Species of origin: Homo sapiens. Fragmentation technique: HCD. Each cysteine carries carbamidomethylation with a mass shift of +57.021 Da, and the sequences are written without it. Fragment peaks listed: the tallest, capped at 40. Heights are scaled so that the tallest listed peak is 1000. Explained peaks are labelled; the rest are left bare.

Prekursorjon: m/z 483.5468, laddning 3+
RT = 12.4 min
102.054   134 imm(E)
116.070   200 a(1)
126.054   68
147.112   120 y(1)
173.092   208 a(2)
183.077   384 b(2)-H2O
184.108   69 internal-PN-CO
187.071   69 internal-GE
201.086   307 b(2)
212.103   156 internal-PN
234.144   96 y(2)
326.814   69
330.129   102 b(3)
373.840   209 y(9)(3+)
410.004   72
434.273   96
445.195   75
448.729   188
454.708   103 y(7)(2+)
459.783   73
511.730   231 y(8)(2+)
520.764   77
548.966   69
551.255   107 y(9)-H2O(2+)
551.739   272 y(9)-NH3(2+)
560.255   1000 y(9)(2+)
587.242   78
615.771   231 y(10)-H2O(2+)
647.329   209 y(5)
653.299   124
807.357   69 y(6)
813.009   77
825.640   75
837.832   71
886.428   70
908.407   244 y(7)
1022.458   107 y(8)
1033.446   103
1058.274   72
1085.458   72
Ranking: {"[+42.0106]-TGEPNTCPRCSK": "very high"}
Modified residues: acetylation on the N-terminus; Elemental formula: C56H93N19O22S2; Precursor error: +0.1 ppm; Matched intensity: 75%; From protein: Cysteine-rich protein 2 (CRIP2, P52943); Position in protein: 120-131; Protein's organism: Homo sapiens; Order taken from the database: T1-G2, P8-C10